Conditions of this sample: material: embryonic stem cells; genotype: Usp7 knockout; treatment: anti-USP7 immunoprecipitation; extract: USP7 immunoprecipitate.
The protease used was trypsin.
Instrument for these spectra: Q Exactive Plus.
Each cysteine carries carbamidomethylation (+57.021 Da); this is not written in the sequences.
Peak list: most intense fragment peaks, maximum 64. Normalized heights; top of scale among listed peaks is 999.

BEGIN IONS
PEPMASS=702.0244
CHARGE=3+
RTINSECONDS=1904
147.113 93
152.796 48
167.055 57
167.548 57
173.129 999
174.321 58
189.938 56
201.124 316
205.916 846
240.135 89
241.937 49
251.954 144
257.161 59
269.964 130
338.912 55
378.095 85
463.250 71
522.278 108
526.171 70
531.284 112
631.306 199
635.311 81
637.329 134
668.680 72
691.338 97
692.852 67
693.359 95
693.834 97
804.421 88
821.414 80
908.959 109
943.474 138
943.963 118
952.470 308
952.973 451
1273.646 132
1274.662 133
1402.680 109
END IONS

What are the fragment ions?
147.113 is y1 +K; 463.250 is y4 +TSQ; 691.338 is y6 +NN; 804.421 is y7 +L; 531.284 is y9^2 +EK; 1273.646 is y11 +PD; 637.329 is y11^2; 1402.680 is y12 +E; 908.959 is y16^2; 952.470 is y17^2 +S; 201.124 is b2 +TV; 821.414 is b15^2; 257.161 is y2-18; 522.278 is y9-18^2; 943.474 is y17-18^2; 943.963 is y17-17^2; 173.129 is a2; 952.973 is y17^2+i

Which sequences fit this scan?
TVSGTQKEPDEKLNNTSQK - 0.99

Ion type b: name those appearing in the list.
b2 and b15.